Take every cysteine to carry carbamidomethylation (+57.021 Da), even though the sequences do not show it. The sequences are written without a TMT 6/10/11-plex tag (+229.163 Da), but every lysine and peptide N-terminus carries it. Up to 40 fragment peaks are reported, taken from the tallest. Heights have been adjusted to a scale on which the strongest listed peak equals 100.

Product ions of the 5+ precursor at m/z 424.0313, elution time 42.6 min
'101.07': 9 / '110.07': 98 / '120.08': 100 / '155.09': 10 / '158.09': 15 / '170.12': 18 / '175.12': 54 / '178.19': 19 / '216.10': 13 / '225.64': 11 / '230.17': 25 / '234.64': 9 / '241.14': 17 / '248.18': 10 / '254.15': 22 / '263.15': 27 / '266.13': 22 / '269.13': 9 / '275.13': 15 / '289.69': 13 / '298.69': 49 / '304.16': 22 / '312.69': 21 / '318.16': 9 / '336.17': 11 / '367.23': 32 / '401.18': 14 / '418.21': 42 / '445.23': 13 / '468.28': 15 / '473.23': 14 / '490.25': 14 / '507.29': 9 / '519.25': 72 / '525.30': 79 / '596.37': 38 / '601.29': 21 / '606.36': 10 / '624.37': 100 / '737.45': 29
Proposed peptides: {"HTGVIPTHHQFITNER": "99%"}
Modified residues: only the fixed ones | Formula: C91[13C]4H147N28[15N]O26 | Calculated mass: 2115.1177 Da | Backbone bonds with an ion: 9 of 15 | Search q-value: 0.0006 | Source protein: Sorbin and SH3 domain-containing protein 1 (SORBS1, Q9BX66) | Residues: 761-776
Interpreted peaks: 101.07 = Imm-Q, 110.07 = Imm-H, 120.08 = Imm-F, 158.09 = y1-NH3, 175.12 = y1, 216.10 = internal TN, 225.64 = b2-H2O 2+, 230.17 = intact tag, 234.64 = b2 2+, 254.15 = b3-H2O 2+, 263.15 = b3 2+, 266.13 = internal HQ, 275.13 = internal HH, 304.16 = y2, 312.69 = b4 2+, 318.16 = internal PTH-H2O, 336.17 = internal PTH, 367.23 = b1, 401.18 = y3-NH3, 418.21 = y3, 445.23 = y7-H2O 2+, 468.28 = b2, 473.23 = internal PTHH, 507.29 = b3-H2O, 519.25 = y4, 525.30 = b3, 596.37 = a4, 601.29 = internal PTHHQ, 606.36 = b4-H2O, 624.37 = b4, 737.45 = b5

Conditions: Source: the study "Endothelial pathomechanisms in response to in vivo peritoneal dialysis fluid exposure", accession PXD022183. The material is from Homo sapiens. Peptides were generated by digestion with trypsin. MS2 spectra: HCD, acquired on Q Exactive.